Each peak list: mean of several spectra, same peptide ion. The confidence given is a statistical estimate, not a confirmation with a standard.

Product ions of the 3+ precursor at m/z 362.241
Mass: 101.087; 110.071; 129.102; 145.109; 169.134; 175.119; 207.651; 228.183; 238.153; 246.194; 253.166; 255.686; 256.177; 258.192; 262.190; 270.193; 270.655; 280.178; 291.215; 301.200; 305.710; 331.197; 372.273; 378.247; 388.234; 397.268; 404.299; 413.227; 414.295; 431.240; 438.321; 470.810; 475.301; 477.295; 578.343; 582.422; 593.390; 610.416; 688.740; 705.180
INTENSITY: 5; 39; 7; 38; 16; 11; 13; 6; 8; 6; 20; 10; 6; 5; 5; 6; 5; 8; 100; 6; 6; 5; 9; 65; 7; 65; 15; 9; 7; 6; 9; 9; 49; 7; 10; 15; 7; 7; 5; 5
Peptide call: [iTRAQ4plex]-LRPVPSK[iTRAQ4plex]
Confidence: 99%
Mods: an iTRAQ 4-plex tag on the N-terminus and an iTRAQ 4-plex tag on K7 | Chemical formula: C44[13C]6H89N13[15N]2O11 | Bond coverage: 6 of 6 | Protein's organism: Arabidopsis thaliana | Order not fixed by the main ion series: none
Assignments: 291.215: y(1), 378.247: y(2), 475.301: y(3), 238.153: y(3) 2+, 258.192: b(1), 414.295: b(2), 207.651: b(2) 2+, 256.177: b(3) 2+, 610.416: b(4), 305.710: b(4) 2+, 397.268: b(2)-NH3, 593.390: b(4)-NH3, 582.422: a(4), 145.109: whole tag

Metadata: The origin of the sample is Arabidopsis thaliana. Note that fragmentation was by HCD.